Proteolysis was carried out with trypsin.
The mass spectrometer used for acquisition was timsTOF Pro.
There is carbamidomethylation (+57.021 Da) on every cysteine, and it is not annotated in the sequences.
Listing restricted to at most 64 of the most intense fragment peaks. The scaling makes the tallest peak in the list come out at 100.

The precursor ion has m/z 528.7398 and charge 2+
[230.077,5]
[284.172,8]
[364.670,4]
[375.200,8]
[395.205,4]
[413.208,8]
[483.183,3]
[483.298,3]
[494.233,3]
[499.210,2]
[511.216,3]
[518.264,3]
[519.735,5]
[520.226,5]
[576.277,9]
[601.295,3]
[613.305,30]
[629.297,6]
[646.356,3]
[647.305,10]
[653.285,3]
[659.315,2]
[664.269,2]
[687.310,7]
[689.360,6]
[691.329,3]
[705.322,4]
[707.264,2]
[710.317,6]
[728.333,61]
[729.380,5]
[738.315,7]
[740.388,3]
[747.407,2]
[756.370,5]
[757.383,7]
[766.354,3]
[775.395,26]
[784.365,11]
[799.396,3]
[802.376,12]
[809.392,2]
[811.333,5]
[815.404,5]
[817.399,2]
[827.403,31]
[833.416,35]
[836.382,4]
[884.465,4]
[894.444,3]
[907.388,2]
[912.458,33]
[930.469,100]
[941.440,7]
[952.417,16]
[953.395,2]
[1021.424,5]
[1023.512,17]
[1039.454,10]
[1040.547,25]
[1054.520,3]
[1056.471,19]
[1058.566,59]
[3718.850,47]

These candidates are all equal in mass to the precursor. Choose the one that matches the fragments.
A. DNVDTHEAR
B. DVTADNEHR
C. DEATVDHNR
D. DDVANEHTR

The answer is A. The matched b and y ions number 7 for A, 1 for B, 1 for C and 1 for D.

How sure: secure, 99%
Peak annotations: 375.200 y(3), 613.305 y(5), 728.333 y(6), 364.670 y(6)^2+, 827.403 y(7), 941.440 y(8), 230.077 b(2), 710.317 y(6)-H2O, 809.392 y(7)-H2O, 664.269 b(6)-H2O, 519.735 p-H2O^2+, 520.226 p-NH3^2+, 1056.471 p, 483.183 internal DTHE